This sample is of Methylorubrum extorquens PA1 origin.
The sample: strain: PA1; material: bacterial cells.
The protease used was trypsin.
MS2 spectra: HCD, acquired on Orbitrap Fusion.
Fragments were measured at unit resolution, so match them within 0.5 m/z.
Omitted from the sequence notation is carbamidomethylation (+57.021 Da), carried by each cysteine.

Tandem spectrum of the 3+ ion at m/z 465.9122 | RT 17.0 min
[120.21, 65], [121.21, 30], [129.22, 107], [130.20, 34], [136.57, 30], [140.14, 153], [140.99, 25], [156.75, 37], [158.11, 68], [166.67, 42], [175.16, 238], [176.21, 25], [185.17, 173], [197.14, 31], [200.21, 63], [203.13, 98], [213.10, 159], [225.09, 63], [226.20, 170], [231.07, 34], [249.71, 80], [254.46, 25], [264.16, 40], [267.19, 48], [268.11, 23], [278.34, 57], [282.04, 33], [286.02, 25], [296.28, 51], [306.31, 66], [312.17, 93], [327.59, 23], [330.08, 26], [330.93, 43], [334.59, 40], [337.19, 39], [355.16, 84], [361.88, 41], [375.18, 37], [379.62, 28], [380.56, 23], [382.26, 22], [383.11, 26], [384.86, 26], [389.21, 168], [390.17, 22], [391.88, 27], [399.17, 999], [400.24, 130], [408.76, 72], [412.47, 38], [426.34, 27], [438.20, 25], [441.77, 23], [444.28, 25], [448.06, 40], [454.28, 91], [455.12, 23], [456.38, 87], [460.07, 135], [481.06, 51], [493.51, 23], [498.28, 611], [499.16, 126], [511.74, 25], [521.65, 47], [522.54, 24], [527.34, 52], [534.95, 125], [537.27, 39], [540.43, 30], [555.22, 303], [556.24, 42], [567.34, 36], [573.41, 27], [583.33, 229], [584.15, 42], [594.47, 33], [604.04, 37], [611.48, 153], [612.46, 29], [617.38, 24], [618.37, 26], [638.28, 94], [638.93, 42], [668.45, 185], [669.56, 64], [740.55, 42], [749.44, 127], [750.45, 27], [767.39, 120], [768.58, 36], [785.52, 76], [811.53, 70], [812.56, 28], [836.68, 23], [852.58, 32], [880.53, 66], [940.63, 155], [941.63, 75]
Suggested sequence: ETPKEAEIVSHR (prob. 99%)
Elemental formula: C59H98N18O21
Monoisotopic mass: 1394.7154 Da
Error: -0.4 ppm
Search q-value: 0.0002
Protein: Proline--tRNA ligase (proS, A9W1L5)
Location: 13-24
Protein's organism: Methylorubrum extorquens
Measured neutral mass: 1394.715 Da
Order not fixed by the main ion series: E1-T2
Labelled peaks: 399.17 [y3] | 498.28 [y4] | 175.16 [y1] | 583.33 [y10^2] | 213.10 [b2-H2O] | 940.63 [y8] | 611.48 [y5 or b11^2] | 460.07 [prec-H2O^3] | 400.24 [y3 isotope] | 499.16 [y4 isotope] | 534.95 [y9^2] | 767.39 [b7-H2O] | 203.13 [a2] | 638.28 [b6-H2O] | 312.17 [y2] | 456.38 [b4] | 249.71 [y4^2] | 785.52 [b7] | 941.63 [y8 isotope] | 811.53 [y7] | 740.55 [y6] | 768.58 [b7-H2O isotope] | 231.07 [b2] | 812.56 [y7 isotope]